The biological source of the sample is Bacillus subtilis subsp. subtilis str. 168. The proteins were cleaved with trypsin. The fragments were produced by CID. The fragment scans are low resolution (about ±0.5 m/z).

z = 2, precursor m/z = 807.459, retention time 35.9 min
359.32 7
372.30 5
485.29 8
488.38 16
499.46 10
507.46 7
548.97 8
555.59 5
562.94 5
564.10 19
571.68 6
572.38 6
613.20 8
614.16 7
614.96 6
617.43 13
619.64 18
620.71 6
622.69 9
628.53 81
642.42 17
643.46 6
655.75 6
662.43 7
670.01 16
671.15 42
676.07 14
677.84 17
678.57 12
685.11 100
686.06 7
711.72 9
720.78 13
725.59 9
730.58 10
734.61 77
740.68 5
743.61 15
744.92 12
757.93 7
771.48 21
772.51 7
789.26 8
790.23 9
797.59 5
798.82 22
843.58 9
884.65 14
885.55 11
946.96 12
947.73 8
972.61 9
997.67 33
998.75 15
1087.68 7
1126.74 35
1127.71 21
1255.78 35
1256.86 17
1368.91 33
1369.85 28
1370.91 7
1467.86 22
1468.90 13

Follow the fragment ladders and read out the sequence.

The neutral mass of the precursor (m/z 807.459, 2+) is 1612.903 Da.

With water plus a proton (19.018) as the starting point, the y ladder from the C-terminus reads:
y(n) 359.32: +340.30 = an unassigned stretch
y(n) 488.38: +129.06 = E
y(n) 617.43: +129.05 = E
y(n) 730.58: +113.15 = L/I
y(n) 843.58: +113.00 = L/I
y(n) 972.61: +129.03 = E
y(n) 1087.68: +115.07 = D
Whole peptide (MH+) minus the last y ion: 526.23 = an unassigned stretch

Series: b; read from: N-terminus; start: a proton (1.007):
b(n) 642.42: +641.41 = an unassigned stretch
b(n) 771.48: +129.06 = E
b(n) 884.65: +113.17 = L/I
b(n) 997.67: +113.02 = L/I
b(n) 1126.74: +129.07 = E
b(n) 1255.78: +129.04 = E
b(n) 1368.91: +113.13 = L/I
b(n) 1467.86: +98.95 = V
From the final b ion to the whole peptide (MH+ minus water): 128.04 = K/Q

Putting the steps together: <gap 526.23>DELLEELV(K/Q). This is not a full sequence. Leu and Ile weigh the same, so both are written L.

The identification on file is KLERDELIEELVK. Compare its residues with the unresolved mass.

526.23 Da is KLER, whose residues add up to 526.323.
Calculated mass 1612.904 Da; observed 1612.903 Da.

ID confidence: 99%
Interpreted peaks: {"359.32": "y3", "488.38": "y4", "499.46": "a4", "564.10": "b9++", "617.43": "y5", "622.69": "y10++", "628.53": "b10++", "642.42": "b5", "643.46": "b5 iso1", "685.11": "b11++", "730.58": "y6", "734.61": "b12++ or y12-H2O++", "743.61": "y12++", "771.48": "b6", "772.51": "b6 iso1", "798.82": "parent-H2O++", "843.58": "y7", "884.65": "b7", "972.61": "y8", "997.67": "b8", "998.75": "b8 iso1", "1087.68": "y9", "1126.74": "b9", "1127.71": "b9 iso1", "1255.78": "b10", "1256.86": "b10 iso1", "1368.91": "b11", "1369.85": "b11 iso1", "1467.86": "b12"}